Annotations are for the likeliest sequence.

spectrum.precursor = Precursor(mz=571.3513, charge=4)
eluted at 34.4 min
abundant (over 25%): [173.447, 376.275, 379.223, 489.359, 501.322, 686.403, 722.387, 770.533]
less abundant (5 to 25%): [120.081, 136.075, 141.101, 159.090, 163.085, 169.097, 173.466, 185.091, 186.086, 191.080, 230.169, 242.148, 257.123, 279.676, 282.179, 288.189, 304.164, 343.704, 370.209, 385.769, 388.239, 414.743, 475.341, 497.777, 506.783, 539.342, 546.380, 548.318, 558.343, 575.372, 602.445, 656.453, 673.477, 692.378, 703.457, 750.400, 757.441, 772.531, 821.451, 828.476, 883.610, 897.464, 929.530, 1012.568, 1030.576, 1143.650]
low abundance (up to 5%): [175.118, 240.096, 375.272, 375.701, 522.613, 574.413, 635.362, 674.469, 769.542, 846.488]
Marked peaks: y1 +K[TMT6plex] at 376.275, y2 +I at 489.359, y3 +L at 602.445, y4 +A at 673.477, y5 +P at 770.533, y5^2+ at 385.769, y6 +L at 883.610, b2 +[TMT6plex]-SA at 388.239, b3 +L at 501.322, b4 +G at 558.343, b5 +Q at 686.403, b6 +A at 757.441, b7 +A at 828.476, b8 +T at 929.530, b9 +T at 1030.576, b10 +L at 1143.650, y4-NH3 at 656.453, b9-H2O at 1012.568, PA-CO internal at 141.101, PA internal at 169.097, GQ internal at 186.086, LQ internal at 242.148, QQ internal at 257.123, LPA internal at 282.179, LQQ internal at 370.209, whole tag at 230.169
Peptide candidates:
#1 [TMT6plex]-SALGQAATTLQQLPALIK[TMT6plex], probability 99%
PTMs: a TMT 6/10/11-plex tag on the N-terminus and a TMT 6/10/11-plex tag on K18
Molecular formula: C97[13C]8H182N24[15N]2O29
Monoisotopic mass: 2281.3775 Da
Bonds covered: 15 of 17
Residues whose order the peaks leave open: S1-A2

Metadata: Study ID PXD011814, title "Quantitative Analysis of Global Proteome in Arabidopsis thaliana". The sample material stems from Arabidopsis thaliana. Recorded for this sample: material: seedling. Digestion enzyme: trypsin. Mass spectrometer: Q Exactive. Fragmentation method: HCD.